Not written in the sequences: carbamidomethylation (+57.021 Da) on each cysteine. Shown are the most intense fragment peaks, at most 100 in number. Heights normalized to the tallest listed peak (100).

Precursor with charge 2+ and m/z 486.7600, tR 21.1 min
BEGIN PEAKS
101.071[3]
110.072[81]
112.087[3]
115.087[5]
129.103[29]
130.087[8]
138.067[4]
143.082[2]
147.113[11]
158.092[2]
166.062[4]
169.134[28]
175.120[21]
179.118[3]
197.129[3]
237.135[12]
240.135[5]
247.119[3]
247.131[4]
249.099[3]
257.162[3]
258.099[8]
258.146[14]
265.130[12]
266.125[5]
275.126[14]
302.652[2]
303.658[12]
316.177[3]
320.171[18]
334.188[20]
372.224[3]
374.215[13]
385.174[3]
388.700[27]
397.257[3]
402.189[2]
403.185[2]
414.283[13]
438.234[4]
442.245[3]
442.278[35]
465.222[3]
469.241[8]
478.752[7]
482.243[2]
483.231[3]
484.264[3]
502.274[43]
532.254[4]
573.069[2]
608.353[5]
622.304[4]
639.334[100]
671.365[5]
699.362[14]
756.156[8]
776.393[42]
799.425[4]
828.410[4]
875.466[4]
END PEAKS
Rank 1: PVHHQAQR - 99%
Elemental formula: C41H65N17O11; Share of listed intensity explained: 65%; Cleavages seen: 6 of 7; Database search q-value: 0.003; Precursor neutral mass: 971.505 Da
Assigned peaks:
  101.07 imm. Q
  110.07 imm. H
  112.09 imm. R-NH3
  158.09 y1-NH3
  169.13 a2
  175.12 y1
  179.12 b2-H2O
  197.13 b2
  237.14 VH internal
  247.13 HH-CO internal
  266.13 HQ internal
  275.13 HH internal
  316.18 b3-H2O
  320.17 y5++
  334.19 b3
  374.22 y3
  388.70 y6++
  403.19 HHQ internal
  438.23 y7++
  465.22 HQAQ internal
  484.26 y4-H2O
  502.27 y4
  622.30 y5-NH3
  639.33 y5
  776.39 y6
  875.47 y7

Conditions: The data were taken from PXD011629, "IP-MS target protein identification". Experimental condition: material: SDS-PAGE gel band of immunoprecipitate; treatment: immunoprecipitation with monoclonal antibody; extract: antibody pull-down, in-gel digest. Proteolytic enzyme: trypsin. The data were collected using HCD fragmentation.